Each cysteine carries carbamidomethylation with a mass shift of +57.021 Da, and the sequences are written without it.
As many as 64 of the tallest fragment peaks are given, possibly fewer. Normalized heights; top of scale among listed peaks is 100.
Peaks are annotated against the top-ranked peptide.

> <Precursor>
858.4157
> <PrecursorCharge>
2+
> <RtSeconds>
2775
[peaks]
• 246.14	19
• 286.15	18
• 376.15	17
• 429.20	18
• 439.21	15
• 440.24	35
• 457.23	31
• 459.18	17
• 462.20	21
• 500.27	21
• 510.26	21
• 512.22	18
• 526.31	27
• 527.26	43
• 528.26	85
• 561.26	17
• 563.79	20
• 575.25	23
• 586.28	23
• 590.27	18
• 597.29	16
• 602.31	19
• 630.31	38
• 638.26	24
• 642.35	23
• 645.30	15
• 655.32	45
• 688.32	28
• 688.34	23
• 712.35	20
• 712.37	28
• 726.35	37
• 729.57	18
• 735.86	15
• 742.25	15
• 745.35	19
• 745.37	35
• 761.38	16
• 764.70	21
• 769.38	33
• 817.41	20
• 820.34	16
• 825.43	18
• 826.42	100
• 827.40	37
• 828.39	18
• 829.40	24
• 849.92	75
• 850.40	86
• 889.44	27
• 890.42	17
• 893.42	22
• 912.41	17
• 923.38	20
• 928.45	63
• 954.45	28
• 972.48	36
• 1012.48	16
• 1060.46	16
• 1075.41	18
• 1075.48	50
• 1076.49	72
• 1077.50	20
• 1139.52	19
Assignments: 440.24 (y3); 527.26 (y4); 655.32 (y5); 726.35 (y6); 827.40 (y7); 928.45 (y8); 1075.48 (y9); 630.31 (y11^2); 457.23 (b4); 528.26 (b5); 889.44 (b8); 286.15 (y2-NH3); 586.28 (y10-NH3^2); 735.86 (y13-NH3^2); 439.21 (b4-H2O); 510.26 (b5-H2O); 825.43 (b8-CH4SO); 972.48 (b9-H2O); 500.27 (a5); 826.42 (precursor-CH4SO^2); 849.92 (precursor-NH3^2)
Call: EVIDAIM(ox)TTAQSHQR (0.99)
PTMs: oxidation on M7
Formula: C70H118N22O26S
Precursor error: -8.1 ppm
Precursor neutral mass: 1714.817 Da
Specificity: one end was not made by the enzyme
Stretches of unproven order: E1-D4, H13-R15

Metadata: Experimental condition: organism: Macaca fascicularis; material: sperm. Digestion of the proteins employed trypsin. Data acquired on timsTOF Pro.